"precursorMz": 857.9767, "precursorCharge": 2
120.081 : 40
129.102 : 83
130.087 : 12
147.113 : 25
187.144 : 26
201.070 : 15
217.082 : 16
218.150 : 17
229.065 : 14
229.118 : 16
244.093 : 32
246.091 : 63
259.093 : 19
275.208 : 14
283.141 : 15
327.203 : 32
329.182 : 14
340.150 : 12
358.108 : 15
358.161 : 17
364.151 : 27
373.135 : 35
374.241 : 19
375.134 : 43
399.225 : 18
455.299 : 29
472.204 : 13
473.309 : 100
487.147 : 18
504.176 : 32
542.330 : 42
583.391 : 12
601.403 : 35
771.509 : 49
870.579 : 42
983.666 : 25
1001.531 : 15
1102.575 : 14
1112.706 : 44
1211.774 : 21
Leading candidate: MNEEVEIVGIKPTKK (very strong, 99%)
Modifications: none
Monoisotopic mass: 1713.9335 Da
Error: +3.1 ppm
Intensity explained: 77%
Bonds covered: 11 of 14
Protein: Elongation factor Tu (tuf, Q73PN3)
Species: Treponema denticola
Neutral mass: 1713.939 Da
Stretches of unproven order: M1-N2, G9-I10, P12-T13
Labelled peaks:
120.081 : 40 [?]
129.102 : 83 [y1-H2O+]
130.087 : 12 [y1-NH3+]
147.113 : 25 [y1+]
187.144 : 26 [?]
201.070 : 15 [?]
217.082 : 16 [?]
218.150 : 17 [?]
229.065 : 14 [b2-NH3+]
229.118 : 16 [int EV]
244.093 : 32 [int NE]
246.091 : 63 [b2+]
259.093 : 19 [int EE]
275.208 : 14 [y2+]
283.141 : 15 [?]
327.203 : 32 [int KPT]
329.182 : 14 [?]
340.150 : 12 [int EEV-H2O]
358.108 : 15 [b3-NH3+]
358.161 : 17 [int EEV]
364.151 : 27 [?]
373.135 : 35 [int NEE]
374.241 : 19 [?]
375.134 : 43 [b3+]
399.225 : 18 [int EIVG]
455.299 : 29 [y4-H2O+]
472.204 : 13 [int NEEV]
473.309 : 100 [y4+]
487.147 : 18 [b4-NH3+]
504.176 : 32 [b4+]
542.330 : 42 [?]
583.391 : 12 [y5-H2O+]
601.403 : 35 [y5+]
771.509 : 49 [y7+]
870.579 : 42 [y8+]
983.666 : 25 [y9+]
1001.531 : 15 [?]
1102.575 : 14 [?]
1112.706 : 44 [y10+]
1211.774 : 21 [y11+]
Probably co-isolated: AEEGNLTSAETAPANIK, 2+, precursor 858.43. Ions: y3+ 374.241, y5+ 542.330, y10+ 1001.531, y11+ 1102.575

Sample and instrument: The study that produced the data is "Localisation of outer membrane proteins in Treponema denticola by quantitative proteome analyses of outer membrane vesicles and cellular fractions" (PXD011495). The sample comes from Treponema denticola ATCC 35405. The sample: strain: ATCC 35405. Digestion of the proteins employed trypsin. Spectra were recorded on Q Exactive using HCD fragmentation.